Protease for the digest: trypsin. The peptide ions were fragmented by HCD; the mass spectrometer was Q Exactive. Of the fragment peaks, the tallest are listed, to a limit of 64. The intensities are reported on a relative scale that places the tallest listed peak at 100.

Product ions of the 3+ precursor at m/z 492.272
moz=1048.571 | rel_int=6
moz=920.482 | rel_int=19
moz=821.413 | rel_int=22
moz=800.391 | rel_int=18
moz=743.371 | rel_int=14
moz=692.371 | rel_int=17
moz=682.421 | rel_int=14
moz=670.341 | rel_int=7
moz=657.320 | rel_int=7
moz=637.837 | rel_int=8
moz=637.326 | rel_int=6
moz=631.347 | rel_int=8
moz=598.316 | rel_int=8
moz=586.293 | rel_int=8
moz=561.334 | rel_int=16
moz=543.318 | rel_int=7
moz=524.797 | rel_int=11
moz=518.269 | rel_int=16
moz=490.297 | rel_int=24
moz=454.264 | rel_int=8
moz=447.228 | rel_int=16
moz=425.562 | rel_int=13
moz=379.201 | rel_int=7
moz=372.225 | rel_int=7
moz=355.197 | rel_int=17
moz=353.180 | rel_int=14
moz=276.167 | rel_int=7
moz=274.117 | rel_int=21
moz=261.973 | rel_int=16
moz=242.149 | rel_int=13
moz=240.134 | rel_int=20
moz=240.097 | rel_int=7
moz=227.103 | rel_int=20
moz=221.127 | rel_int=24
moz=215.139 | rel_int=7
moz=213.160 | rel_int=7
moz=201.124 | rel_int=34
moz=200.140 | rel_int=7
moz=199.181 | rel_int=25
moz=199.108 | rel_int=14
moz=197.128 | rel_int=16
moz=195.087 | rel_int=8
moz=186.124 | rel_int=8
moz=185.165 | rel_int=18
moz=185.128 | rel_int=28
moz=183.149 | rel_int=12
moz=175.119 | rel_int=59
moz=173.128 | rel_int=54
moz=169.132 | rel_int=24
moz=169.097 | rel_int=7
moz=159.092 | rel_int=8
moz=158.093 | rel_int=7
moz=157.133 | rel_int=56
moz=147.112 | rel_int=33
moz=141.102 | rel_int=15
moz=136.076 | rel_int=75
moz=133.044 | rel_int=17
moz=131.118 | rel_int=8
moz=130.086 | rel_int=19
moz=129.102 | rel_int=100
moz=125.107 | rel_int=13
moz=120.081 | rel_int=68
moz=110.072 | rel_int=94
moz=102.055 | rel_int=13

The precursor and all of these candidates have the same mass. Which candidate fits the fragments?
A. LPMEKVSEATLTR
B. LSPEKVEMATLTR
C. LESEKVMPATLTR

B
Series b and y, matched ions: 4 for A, 11 for B and 4 for C.

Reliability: 90%
Explained peaks:
- y1, 175.119
- y2, 276.167
- y4, 490.297
- y5, 561.334
- y6, 692.371
- y7, 821.413
- y8, 920.482
- y9, 1048.571
- y9++, 524.797
- y11++, 637.837
- y11+++, 425.562
- b2, 201.124
- y1-NH3, 158.093
- y3-NH3, 372.225
- y3-H2O++, 186.124
- y5-H2O, 543.318
- a2, 173.128
- int. PEK, 355.197
- int. PEKV, 454.264
- imm E, 102.055